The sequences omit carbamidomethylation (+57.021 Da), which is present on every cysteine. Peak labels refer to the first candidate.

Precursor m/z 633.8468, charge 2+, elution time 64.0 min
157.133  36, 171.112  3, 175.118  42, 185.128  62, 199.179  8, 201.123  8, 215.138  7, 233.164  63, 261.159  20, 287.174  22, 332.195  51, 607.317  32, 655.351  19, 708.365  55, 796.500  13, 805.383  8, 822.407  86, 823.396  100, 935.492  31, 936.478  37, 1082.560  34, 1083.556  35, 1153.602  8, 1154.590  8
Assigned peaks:
157.133  a(2)
175.118  y(1)
185.128  b(2)
233.164  internal FI-CO
261.159  internal FI
332.195  b(3)
607.317  y(5)
708.365  y(6)
805.383  y(7)-NH3
822.407  y(7)
935.492  y(8)
1082.560  y(9)
1083.556  y(9) 13C
1153.602  y(10)
Likeliest peptide: LAFINTGFLDR
Chance of being right: 0.50
Not ruled out: IAFINTGFLDR [0.50]
These differ only by I and L, which have the same mass.

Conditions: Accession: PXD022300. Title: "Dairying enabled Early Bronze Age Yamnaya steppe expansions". Conditions of this sample: organism: Homo sapiens; material: dental calculus (ancient). The enzyme used for digestion was trypsin. The instrument in this experiment was Q Exactive HF.